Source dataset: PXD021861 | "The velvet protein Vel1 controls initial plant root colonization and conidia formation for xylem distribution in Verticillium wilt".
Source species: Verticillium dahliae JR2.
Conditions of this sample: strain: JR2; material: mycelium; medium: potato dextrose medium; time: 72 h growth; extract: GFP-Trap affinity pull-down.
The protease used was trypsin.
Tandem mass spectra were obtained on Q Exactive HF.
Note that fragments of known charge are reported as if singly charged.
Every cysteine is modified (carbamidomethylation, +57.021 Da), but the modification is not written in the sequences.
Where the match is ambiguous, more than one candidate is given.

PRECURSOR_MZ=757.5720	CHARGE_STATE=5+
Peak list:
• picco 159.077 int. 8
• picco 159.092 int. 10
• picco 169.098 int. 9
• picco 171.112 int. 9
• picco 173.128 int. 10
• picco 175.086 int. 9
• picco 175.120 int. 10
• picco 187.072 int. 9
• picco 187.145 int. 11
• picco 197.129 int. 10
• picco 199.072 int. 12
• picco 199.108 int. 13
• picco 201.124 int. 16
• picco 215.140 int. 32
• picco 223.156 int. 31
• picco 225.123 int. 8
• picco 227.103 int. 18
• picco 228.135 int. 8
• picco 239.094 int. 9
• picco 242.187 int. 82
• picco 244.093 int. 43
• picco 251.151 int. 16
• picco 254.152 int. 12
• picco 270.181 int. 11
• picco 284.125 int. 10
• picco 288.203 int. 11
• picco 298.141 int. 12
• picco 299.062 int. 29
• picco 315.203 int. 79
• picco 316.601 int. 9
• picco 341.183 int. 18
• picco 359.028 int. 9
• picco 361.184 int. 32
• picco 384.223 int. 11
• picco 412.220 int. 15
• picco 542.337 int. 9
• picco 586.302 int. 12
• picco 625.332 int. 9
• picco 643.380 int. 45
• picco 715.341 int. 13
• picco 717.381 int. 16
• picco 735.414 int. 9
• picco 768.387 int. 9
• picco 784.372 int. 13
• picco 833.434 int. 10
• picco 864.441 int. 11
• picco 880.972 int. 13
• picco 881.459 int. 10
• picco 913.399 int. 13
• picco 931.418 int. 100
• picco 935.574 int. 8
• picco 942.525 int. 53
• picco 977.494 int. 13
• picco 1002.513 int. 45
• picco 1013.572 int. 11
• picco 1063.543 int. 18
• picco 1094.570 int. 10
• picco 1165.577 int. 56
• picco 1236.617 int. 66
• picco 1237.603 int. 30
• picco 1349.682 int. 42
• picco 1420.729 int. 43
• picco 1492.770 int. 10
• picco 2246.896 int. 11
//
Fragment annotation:
201.124	y(2)-NH3
223.156	a(2)
244.093	internal AGD
251.151	b(2)
284.125	internal GPE
298.141	internal PEA
315.203	y(3)
384.223	internal ASKP
412.220	y(4)-NH3
542.337	y(5)
586.302	b(5)
643.380	y(6)
715.341	b(6)
784.372	b(7)-H2O
913.399	b(8)-H2O
931.418	b(8)
942.525	y(9)
1013.572	y(10)
Best candidate: HIATYESEFASLAGDASKPYSVYGPEAGELTLNPAK (prob. 90%)
Chemical formula: C170H255N41O57; Calculated monoisotopic mass: 3782.8316 Da; Precursor error: -2.1 ppm; Explained intensity: 37%; Source protein: Elongation factor 1-beta (BJF96_g4821, A0A2J8CWZ0); Position in protein: 59-94; Taxon: Verticillium dahliae; Order taken from the database: H1-I2, A3-Y5, S7-E8, F9-E26, G28-L30, L32-N33, P34-K36